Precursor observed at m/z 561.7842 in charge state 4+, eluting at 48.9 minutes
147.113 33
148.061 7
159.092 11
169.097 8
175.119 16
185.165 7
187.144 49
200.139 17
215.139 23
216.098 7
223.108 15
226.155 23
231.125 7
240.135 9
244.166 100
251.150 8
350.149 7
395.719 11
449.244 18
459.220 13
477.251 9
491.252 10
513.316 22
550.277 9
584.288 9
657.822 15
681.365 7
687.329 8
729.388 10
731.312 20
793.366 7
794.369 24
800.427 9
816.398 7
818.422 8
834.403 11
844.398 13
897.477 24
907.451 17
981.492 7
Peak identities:
y1: 147.113
y2: 244.166
y14++: 907.451
b7: 681.365
b8: 818.422
b9: 981.492
b9++: 491.252
b10++: 584.288
b11++: 657.822
y2-H2O: 226.155
b6-H2O: 550.277
b8-H2O: 800.427
internal SQKD: 459.220
W immonium: 159.092
Interpretation: GSGTKHLHYWFVESQKDPK (0.90)
PTMs: none | Precursor mass error: -2.1 ppm | Intensity explained: 43% | Cleavages seen: 8 of 18 | Source protein: Carboxypeptidase (CTSA, F6QJ78) | Organism: Equus caballus | Measured neutral mass: 2243.108 Da

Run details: Sample source (organism): Equus caballus. Protease used: trypsin. Which fragmentation method? HCD.